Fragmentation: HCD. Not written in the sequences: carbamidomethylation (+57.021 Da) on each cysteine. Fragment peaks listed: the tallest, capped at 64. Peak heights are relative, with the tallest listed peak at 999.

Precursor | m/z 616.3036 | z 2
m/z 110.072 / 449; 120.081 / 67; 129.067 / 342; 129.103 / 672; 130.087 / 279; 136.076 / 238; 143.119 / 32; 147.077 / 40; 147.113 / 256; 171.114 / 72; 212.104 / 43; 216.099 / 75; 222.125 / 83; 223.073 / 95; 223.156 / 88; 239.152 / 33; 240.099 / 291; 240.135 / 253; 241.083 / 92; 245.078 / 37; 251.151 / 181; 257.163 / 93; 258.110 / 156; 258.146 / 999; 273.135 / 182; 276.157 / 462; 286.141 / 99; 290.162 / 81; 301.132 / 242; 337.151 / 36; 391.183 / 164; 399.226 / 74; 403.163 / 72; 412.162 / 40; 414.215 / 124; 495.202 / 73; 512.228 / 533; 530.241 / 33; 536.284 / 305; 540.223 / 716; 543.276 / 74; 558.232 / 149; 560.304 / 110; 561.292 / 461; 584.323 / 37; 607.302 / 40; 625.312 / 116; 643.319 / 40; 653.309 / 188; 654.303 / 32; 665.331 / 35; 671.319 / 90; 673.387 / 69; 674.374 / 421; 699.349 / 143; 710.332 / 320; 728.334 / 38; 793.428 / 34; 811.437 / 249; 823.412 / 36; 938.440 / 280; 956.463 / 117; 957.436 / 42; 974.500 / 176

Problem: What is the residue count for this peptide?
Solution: 10 residues in total.

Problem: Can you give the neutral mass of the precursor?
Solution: Neutral mass: 1230.593 Da; formula: (m/z − 1.00728) × 2.

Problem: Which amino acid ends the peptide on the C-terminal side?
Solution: Lysine, K.

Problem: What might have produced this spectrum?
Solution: EQYHLGLDQ(deam)K (almost certain, 99%)

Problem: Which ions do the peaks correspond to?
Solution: {"Imm-H": 110.072, "y1-H2O": 129.103, "y1-NH3": 130.087, "Imm-Y": 136.076, "internal LG-CO": 143.119, "y1": 147.113, "internal LG": 171.114, "internal HL-CO": 223.156, "b2-H2O": 240.099, "b2-NH3": 241.083, "internal DQ(deam)": 245.078, "internal HL": 251.151, "b2": 258.110, "y2-H2O": 258.146, "internal YH-CO": 273.135, "y2": 276.157, "internal GLD": 286.141, "internal YH": 301.132, "y3": 391.183, "internal LGLD": 399.226, "b3-H2O": 403.163, "internal YHL": 414.215, "a4": 530.241, "b4-H2O": 540.223, "y5-H2O": 543.276, "b4": 558.232, "y5": 561.292, "precursor-H2O 2+": 607.302, "a5": 643.319, "b5-H2O": 653.309, "b5": 671.319, "y6": 674.374, "b6-H2O": 710.332, "b6": 728.334, "y7-H2O": 793.428, "y7": 811.437, "b7-H2O": 823.412, "b8-H2O": 938.440, "b8": 956.463, "y8": 974.500}

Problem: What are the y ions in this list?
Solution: y1, y2, y3, y5, y6, y7 and y8.

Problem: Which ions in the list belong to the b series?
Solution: b2, b4, b5, b6 and b8.